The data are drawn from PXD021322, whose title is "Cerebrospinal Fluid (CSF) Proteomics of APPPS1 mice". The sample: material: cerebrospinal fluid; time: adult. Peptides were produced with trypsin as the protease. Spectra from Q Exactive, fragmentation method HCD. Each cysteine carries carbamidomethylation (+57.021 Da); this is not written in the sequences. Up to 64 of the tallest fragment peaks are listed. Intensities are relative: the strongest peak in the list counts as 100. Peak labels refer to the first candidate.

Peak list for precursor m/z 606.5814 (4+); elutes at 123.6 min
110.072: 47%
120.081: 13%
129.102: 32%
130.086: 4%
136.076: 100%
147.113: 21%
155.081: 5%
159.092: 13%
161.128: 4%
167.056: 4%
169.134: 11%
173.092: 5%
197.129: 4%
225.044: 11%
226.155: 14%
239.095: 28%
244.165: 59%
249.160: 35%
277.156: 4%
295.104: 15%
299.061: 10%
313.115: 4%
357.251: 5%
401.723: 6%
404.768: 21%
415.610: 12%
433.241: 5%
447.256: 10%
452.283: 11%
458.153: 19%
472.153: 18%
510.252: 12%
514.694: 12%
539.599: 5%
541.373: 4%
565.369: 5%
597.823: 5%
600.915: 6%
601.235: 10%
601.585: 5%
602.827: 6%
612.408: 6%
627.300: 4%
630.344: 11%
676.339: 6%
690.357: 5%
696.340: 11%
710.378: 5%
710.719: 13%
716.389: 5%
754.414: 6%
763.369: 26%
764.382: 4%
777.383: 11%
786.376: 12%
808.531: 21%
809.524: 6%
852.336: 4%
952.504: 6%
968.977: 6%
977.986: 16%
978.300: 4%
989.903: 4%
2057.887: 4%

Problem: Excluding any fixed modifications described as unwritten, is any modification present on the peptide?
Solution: No, nothing to report.

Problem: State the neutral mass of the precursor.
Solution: Using (m/z − 1.00728) × 4, the mass is 2422.296 Da.

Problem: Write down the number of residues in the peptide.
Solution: Residues: 21.

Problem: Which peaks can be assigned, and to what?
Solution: imm(H) 110.072; y1-H2O 129.102; y1-NH3 130.086; imm(Y) 136.076; y1 147.113; internal-PV-CO 169.134; internal-PV 197.129; y2-H2O 226.155; y2 244.165; a2 249.160; b2 277.156; y3 357.251; y8^2 404.768; internal-PVAAI 452.283; b12^3 510.252; y5 541.373; internal-PVAAIL 565.369; y6 612.408; b11^2 696.340; y19^3 716.389; b6 786.376; y8 808.531; b17-NH3^2 968.977

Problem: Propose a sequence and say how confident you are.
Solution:
* YLDKEHYTLIDHSPVAAILPK (prob. 99%)